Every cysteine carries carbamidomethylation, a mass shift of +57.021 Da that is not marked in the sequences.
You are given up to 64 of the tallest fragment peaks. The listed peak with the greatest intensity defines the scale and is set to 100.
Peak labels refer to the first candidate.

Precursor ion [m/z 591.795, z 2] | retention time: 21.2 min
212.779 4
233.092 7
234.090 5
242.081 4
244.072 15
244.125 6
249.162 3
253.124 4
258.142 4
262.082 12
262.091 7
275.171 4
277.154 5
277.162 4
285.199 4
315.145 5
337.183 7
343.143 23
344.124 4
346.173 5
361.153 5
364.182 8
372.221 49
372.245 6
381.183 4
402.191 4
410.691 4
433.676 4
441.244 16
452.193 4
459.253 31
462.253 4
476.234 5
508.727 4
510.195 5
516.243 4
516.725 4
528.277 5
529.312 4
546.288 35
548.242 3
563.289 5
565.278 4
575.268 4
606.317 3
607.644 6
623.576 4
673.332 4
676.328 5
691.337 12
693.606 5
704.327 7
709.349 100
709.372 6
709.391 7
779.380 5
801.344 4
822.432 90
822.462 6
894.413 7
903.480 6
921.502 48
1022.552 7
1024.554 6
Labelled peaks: a2+ at 234.090, b2-H2O+ at 244.072, y2-NH3+ at 258.142, b2+ at 262.082, y2+ at 275.171, internal LY at 277.154, b3-H2O+ at 343.143, y6-H2O++ at 346.173, b3+ at 361.153, y3+ at 372.221, y4-H2O+ at 441.244, y4+ at 459.253, y5-H2O+ at 528.277, y5+ at 546.288, y6-H2O+ at 691.337, y6+ at 709.349, y7+ at 822.432, y8-H2O+ at 903.480, y8+ at 921.502, y9+ at 1022.552
Best candidate: CTVLYSSPQK
Posterior probability: 99%
Other contenders: none close
Modified residues: only the fixed ones; Monoisotopic mass: 1181.5751 Da; Explained intensity: 69%; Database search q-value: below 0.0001; Source protein: Complement component 4 (LOC115206254, A0A674E686); Location: 1540-1549; Observed mass: 1181.575 Da

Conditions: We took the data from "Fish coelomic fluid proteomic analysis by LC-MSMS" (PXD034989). The proteins had been digested by trypsin. Tandem mass spectra were obtained on timsTOF Pro.